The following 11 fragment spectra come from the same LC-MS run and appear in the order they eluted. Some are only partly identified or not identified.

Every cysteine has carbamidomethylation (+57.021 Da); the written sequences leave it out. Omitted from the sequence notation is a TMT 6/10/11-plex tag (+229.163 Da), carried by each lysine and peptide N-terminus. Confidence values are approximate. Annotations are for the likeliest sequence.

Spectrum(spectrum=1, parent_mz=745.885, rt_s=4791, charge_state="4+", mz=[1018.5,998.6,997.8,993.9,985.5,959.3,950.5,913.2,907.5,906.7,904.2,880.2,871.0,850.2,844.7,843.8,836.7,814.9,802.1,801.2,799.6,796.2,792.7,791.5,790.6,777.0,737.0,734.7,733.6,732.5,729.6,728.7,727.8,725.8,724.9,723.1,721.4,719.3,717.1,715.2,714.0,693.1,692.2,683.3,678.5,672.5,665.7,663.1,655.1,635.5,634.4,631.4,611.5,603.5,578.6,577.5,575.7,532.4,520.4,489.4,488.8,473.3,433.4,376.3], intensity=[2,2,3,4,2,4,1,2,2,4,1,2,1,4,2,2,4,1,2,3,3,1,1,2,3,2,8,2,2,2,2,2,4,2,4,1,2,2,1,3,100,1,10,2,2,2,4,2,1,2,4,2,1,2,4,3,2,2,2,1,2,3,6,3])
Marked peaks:
376.3,y1
433.4,y2
577.5,y4
634.4,y5
635.5,y5 13C
692.2,b10^2
799.6,y16^2
836.7,b13^2
959.3,b16^2
Putative IDs:
#1 QEIQEGQINIAM[+15.9949]ASASSPASSGGSGK isolated at M+1 [0.90]
Modifications: oxidation on M12
Formula: C117[13C]8H209N33[15N]2O46S
Protein: BRCA1-associated protein (BRAP, Q7Z569)
Residues: 555-580

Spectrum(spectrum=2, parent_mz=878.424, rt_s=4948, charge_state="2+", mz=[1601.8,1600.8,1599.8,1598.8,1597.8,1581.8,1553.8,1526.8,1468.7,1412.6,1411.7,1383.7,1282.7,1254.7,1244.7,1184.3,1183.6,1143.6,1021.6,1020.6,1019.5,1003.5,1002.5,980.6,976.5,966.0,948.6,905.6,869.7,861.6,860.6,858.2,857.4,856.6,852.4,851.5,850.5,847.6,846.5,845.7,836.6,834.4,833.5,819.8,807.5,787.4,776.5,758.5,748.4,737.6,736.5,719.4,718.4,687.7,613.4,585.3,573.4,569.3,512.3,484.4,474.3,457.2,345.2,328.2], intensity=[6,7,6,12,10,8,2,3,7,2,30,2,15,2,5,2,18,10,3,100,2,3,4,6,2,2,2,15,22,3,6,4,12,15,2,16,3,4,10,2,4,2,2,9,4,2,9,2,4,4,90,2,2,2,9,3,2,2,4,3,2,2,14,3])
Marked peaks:
328.2,y3-17
345.2,y3
474.3,y4
484.4,a3
512.3,b3
573.4,y5
585.3,a4
613.4,b4
718.4,y6-18
719.4,y6-17
736.5,y6
737.6,y6 13C
748.4,a5
758.5,b5-18
776.5,b5
833.5,y7-18
834.4,y7-17
851.5,y7
852.4,y7 13C
869.7,parent-18^2
905.6,b6
980.6,y8
1002.5,b7-18
1020.6,b7
1021.6,b7 13C
1143.6,y9
1183.6,b8
1244.7,y10
1282.7,b9
1411.7,b10
1412.6,b10 13C
1468.7,b11
1553.8,a12
1581.8,b12
Putative IDs:
#1 D[-18.0106]QGTYEDYVEGLR [0.90]
Modifications: dehydration on D1
Formula: C74[13C]4H115N18[15N]O27
Protein: Myosin light polypeptide 6 (MYL6, P60660)
Residues: 82-94

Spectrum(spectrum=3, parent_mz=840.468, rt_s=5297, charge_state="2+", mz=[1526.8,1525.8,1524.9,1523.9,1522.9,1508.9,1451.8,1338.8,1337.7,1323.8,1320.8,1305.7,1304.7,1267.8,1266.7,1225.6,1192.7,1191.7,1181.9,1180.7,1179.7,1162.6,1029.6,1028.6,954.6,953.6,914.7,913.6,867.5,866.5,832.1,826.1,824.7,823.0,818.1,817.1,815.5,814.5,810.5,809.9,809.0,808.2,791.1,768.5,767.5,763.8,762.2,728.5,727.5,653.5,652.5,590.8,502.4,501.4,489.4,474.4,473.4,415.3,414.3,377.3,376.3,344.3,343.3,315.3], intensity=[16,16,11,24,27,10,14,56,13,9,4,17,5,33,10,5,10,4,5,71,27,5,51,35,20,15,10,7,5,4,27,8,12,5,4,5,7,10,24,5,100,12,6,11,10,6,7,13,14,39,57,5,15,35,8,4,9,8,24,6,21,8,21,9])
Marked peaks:
315.3,a1
343.3,b1
376.3,y1
377.3,y1 13C
414.3,b2
415.3,b2 13C
473.4,a3
489.4,y2
501.4,b3
502.4,b3 13C
652.5,y3
727.5,b5
767.5,y4
913.6,b7
953.6,y6
1028.6,b8
1162.6,y8-17
1179.7,y8
1191.7,b9
1266.7,y9
1304.7,b10
1320.8,y10-17
1337.7,y10
Putative IDs:
#1 IASPEGQ[+0.9840]DYLK [0.95]
Modifications: deamidation on Q7
Formula: C70[13C]8H124N14[15N]2O24
Protein: RNA-splicing ligase RtcB homolog (RTCB, Q9Y3I0)
Residues: 298-308

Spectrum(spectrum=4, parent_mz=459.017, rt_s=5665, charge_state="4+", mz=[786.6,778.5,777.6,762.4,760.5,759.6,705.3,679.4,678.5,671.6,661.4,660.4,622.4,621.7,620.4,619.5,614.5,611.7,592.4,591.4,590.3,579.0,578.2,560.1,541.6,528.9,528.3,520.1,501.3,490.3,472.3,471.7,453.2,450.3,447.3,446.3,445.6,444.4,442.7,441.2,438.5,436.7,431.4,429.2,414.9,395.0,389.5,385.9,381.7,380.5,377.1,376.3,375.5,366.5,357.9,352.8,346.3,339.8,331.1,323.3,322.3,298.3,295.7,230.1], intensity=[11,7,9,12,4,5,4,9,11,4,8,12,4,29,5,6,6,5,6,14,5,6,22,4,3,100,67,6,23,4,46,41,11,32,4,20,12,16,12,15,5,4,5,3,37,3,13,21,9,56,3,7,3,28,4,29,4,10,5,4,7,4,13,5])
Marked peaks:
331.1,b1
352.8,y7^3
376.3,y1
385.9,y8^3
414.9,y9^3 or y5^2
444.4,b2
471.7,y6^2
490.3,y2
528.3,y7^2
578.2,y8^2
591.4,b3
592.4,b3 13C
621.7,y9^2
660.4,b4-18
678.5,b4
777.6,b5
Putative IDs:
#1 TLFSVINNSHNK isolated at M+1 [0.99]
Modifications: only the fixed ones
Formula: C76[13C]8H136N20[15N]2O23
Protein: Sister chromatid cohesion protein PDS5 homolog A (PDS5A, Q29RF7)
Residues: 170-181

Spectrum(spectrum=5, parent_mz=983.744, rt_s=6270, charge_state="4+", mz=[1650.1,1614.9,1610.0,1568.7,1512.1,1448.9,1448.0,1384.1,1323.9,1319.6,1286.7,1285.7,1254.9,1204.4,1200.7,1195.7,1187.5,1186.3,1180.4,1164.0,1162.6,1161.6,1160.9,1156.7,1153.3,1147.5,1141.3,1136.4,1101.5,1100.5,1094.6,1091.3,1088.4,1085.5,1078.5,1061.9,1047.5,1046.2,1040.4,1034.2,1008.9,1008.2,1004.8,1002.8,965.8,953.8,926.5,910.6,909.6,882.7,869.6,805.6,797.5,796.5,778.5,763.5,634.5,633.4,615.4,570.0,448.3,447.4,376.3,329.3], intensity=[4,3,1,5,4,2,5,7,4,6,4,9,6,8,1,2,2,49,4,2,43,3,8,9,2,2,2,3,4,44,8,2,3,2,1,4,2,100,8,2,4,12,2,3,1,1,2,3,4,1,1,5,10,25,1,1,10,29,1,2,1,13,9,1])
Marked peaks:
329.3,b1
376.3,y1
447.4,y2
448.3,y2 13C
633.4,y3
634.5,y3 13C
796.5,y4
797.5,y4 13C
1156.7,b9
1160.9,b20^2
1161.6,y18^2
1204.4,b21^2
1254.9,b22^2
1285.7,b10
1286.7,b10 13C
1323.9,y21^2
1650.1,b28^2
Putative IDs:
#1 VPNSSVNQTEPQVSSSHNPTSTEEQQLYWAK isolated at M+1 [0.40]
#2 VPNSSVNQTEPQVSSSHN[+0.9840]PTSTEEQQLYWAK [0.25]
#3 VPNSSVNQTEPQ[+0.9840]VSSSHNPTSTEEQQLYWAK [0.15]

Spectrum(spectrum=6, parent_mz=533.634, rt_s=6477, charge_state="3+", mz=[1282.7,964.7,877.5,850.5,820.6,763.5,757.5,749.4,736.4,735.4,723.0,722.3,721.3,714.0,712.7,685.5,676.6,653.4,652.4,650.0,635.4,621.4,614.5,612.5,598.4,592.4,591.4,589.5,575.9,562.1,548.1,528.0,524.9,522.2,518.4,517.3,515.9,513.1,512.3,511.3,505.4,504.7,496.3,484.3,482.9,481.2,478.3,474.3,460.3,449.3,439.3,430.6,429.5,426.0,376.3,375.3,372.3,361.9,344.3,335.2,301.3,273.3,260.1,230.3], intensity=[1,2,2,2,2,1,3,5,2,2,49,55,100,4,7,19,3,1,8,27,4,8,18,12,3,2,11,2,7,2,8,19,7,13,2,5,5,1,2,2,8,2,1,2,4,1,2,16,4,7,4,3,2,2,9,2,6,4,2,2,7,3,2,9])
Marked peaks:
376.3,y1
439.3,b2-18
474.3,b6^2
505.4,y2
528.0,parent-18^3
548.1,b7^2
612.5,b8^2 or y8-18^2
621.4,y8^2
635.4,y3-17
652.4,y3
653.4,y3 13C
Putative IDs:
#1 QVEYTPFEK [0.75]

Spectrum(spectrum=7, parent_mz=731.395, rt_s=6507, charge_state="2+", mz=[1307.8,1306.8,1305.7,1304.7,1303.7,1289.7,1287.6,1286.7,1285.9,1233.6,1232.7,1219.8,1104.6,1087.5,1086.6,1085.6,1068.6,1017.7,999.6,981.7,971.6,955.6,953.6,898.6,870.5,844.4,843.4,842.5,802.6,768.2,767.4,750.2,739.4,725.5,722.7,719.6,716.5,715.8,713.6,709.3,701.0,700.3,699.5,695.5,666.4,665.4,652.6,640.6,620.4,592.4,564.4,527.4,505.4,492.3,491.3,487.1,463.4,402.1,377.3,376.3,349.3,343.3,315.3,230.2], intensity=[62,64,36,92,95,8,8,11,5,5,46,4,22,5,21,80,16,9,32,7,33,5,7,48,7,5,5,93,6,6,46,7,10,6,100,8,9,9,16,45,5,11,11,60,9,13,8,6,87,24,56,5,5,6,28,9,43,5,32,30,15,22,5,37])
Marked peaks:
349.3,a1
376.3,y1
377.3,b1
463.4,y2 or a2
491.3,b2
492.3,b2 13C
564.4,y3
592.4,a3
620.4,b3
695.5,y4
722.7,parent-18^2
739.4,a4
767.4,b4
842.5,y5
843.4,y5 13C
870.5,a5
898.6,b5
953.6,y6-18
971.6,y6
999.6,b6
1068.6,b7-18 or y7-17
1085.6,y7
1086.6,b7
1087.5,b7 13C
Putative IDs:
#1 FNEFMTSK [0.99]
Modifications: only the fixed ones
Formula: C61[13C]8H106N12[15N]2O18S
Protein: Formin-binding protein 1 (FNBP1, Q96RU3)
Residues: 371-378

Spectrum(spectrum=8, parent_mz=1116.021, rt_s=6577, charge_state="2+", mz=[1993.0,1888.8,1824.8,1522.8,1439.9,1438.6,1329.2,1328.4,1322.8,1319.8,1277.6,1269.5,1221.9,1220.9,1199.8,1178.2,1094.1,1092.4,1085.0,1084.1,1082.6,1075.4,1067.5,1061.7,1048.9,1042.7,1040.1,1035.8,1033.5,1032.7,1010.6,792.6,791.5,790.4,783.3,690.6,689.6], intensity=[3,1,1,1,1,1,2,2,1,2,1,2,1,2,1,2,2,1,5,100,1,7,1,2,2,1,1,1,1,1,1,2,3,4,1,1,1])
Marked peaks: -
Putative IDs:
#1 LGGGMGSMNSVTGGM[+15.9949]GMGLDR isolated at M+1 [0.25]
#2 LGGGMGSMNSVTGGMGM[+15.9949]GLDR isolated at M+1 [0.15]
#3 LGGGM[+15.9949]GSMNSVTGGMGMGLDR isolated at M+1 [0.10]
#4 LGGGMGSM[+15.9949]NSVTGGMGMGLDR isolated at M+1 [0.05]
Positional isomers that this scan does not fully resolve.

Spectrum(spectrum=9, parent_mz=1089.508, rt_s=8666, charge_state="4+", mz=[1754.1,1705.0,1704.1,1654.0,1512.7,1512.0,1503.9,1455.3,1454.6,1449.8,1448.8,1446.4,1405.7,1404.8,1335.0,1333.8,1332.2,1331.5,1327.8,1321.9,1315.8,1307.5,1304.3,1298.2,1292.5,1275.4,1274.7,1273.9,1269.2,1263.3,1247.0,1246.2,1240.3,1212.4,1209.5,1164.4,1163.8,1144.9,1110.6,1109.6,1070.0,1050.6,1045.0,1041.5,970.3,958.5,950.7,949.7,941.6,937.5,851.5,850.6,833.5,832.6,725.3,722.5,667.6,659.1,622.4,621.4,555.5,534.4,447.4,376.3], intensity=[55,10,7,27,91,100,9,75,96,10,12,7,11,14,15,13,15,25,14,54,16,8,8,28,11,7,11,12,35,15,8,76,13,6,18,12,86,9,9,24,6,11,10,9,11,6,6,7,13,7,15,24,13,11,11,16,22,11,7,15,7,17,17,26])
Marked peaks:
376.3,y1
447.4,y2
534.4,y3
555.5,b9^2
621.4,y4
622.4,y4 13C
667.6,y10^2
722.5,y5
832.6,y6-18
833.5,y6-17
850.6,y6
851.5,y6 13C
941.6,b7
949.7,y7
958.5,b17^2
1050.6,y8
1070.0,y17^2
1109.6,b9
1110.6,b9 13C
1144.9,b21^2
1209.5,b22^2
1269.2,y21-18^2
1273.9,b23^2
1315.8,y10-18
1331.5,b24^2
1333.8,y10
1404.8,b25^2
1448.8,y11
1449.8,y11 13C
1454.6,b26^2
1512.0,b27^2
1704.1,b30^2
Putative IDs:
#1 ADCPPGNPAPTSN[+0.9840]HGPDATEAEEDFVDPWTVQTSSAK [0.70]
#2 ADCPPGN[+0.9840]PAPTSNHGPDATEAEEDFVDPWTVQTSSAK [0.05]
Positional isomers that this scan does not fully resolve.

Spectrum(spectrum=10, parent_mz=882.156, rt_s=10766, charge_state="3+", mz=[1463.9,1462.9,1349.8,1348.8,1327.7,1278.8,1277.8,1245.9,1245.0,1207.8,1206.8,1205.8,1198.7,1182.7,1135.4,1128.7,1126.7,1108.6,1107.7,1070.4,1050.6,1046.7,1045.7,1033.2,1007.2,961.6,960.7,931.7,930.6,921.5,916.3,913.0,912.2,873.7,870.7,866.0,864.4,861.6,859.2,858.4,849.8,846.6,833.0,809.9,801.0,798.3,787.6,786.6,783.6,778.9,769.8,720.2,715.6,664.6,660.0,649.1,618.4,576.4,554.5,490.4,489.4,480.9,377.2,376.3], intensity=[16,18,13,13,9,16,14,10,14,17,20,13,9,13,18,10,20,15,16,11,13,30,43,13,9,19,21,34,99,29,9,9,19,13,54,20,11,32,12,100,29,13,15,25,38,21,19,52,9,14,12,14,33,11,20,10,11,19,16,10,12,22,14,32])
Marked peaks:
376.3,y1
489.4,y2
576.4,y3
618.4,b3
649.1,y10^2
720.2,y12^2
786.6,y5
787.6,y5 13C
858.4,b13^2
861.6,b5
873.7,y6
930.6,y7
931.7,y7 13C
960.7,b6
1045.7,y8
1046.7,y8 13C
1107.7,b7
1135.4,b19^2
1182.7,y9
1206.8,b8
1207.8,b8 13C
1277.8,b9
1278.8,y10-18
1348.8,b10
1349.8,b10 13C
1462.9,b11
1463.9,b11 13C
Putative IDs:
#1 FIQENVFVAANHN[+0.9840]GSPLSIK [0.98]
Modifications: deamidation on N13
Formula: C115[13C]8H192N28[15N]2O34
Protein: Uridine 5'-monophosphate synthase (UMPS, P11172)
Residues: 200-219

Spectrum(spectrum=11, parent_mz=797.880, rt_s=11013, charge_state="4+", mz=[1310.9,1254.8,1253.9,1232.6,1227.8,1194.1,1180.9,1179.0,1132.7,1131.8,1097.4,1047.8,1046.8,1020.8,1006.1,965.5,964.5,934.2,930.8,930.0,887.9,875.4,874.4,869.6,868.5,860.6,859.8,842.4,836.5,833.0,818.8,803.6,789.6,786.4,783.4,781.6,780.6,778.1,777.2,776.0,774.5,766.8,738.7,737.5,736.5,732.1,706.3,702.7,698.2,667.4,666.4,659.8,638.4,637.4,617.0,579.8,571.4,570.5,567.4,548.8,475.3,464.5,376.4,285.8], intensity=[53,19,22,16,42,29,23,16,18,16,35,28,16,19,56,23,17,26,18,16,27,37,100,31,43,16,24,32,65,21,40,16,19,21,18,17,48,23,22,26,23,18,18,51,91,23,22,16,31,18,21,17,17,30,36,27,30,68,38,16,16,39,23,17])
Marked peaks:
567.4,y4
637.4,b3
666.4,y5
736.5,b4
737.5,b4 13C
786.4,y6-17 or b11-18^2
803.6,y6
868.5,y13^2
887.9,b13^2
Putative IDs:
#1 LYMVPYVDLEHQGTYWCHVYNDR isolated at M+1 [0.99]
Modifications: only the fixed ones
Formula: C143[13C]4H208N35[15N]O40S2
Protein: Mucosa-associated lymphoid tissue lymphoma translocation protein 1 (MALT1, Q9UDY8)
Residues: 274-296

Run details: The sample derives from Homo sapiens. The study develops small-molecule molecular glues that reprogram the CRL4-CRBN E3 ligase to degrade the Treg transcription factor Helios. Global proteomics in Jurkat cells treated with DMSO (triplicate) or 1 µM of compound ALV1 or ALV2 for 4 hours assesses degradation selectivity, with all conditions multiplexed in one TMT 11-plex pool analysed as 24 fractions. Experimental condition: run type: fraction series; strain: Jurkat; material: cells; health: T-cell acute lymphoblastic leukemia cell line; time: 4 hours; tmt channels: vehicle (DMSO) x3, ALV1 1 µM, ALV2 1 µM; fraction: 16. Enzymatic digestion was performed using trypsin. Acquisition details: instrument Orbitrap Fusion Lumos, fragmentation CID. Low-resolution MS/MS; allow 0.5 m/z on fragment masses.